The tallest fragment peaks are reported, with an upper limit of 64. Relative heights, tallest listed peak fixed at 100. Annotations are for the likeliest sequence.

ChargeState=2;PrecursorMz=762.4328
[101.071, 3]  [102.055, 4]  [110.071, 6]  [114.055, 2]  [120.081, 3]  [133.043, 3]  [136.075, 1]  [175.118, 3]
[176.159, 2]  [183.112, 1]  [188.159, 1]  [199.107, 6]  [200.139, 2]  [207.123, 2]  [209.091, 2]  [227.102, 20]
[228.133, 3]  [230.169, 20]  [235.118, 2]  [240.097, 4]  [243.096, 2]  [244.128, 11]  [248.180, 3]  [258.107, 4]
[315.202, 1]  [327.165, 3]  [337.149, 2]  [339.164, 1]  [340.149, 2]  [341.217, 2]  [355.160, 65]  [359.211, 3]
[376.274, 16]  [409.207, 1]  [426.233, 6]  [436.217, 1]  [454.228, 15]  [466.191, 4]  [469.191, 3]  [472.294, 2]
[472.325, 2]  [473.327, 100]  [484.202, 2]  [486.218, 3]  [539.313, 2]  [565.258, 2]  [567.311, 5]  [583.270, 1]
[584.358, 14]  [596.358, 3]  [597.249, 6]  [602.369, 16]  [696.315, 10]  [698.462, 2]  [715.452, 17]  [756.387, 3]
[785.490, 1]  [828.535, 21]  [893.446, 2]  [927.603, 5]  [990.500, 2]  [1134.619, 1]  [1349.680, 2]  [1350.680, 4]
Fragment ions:
  376.27 y1
  473.33 y2
  602.37 y3
  715.45 y4
  828.54 y5
  927.60 y6
  114.06 b1
  243.10 b2
  340.15 b3
  469.19 b4
  597.25 b5
  696.32 b6
  584.36 y3-H2O
  199.11 internal-EP-CO
  200.14 internal-QV-CO
  209.09 internal-EP-H2O
  227.10 internal-EP
  228.13 internal-QV
  240.10 internal-EQ-H2O
  258.11 internal-EQ
  337.15 internal-PEQ-H2O
  341.22 internal-QVL
  355.16 internal-PEQ
  454.23 internal-PEQV
  484.20 internal-EPEQ
  567.31 internal-PEQVL
  101.07 imm(Q)
  102.06 imm(E)
  230.17 tag ion
Suggested sequence: (+42.01)-AEPEQVLLEPK(+229.16), 99%
Monoisotopic mass: 1522.8446 Da; Precursor mass error: +4.3 ppm; Intensity explained: 80%; Organism: Nematostella vectensis; Precursor neutral mass: 1522.851 Da

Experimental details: Sample species: Nematostella vectensis. Recorded for this sample: material: decellularized mesoglea (extracellular matrix). Proteins were digested with trypsin. Analysis was carried out on Q Exactive.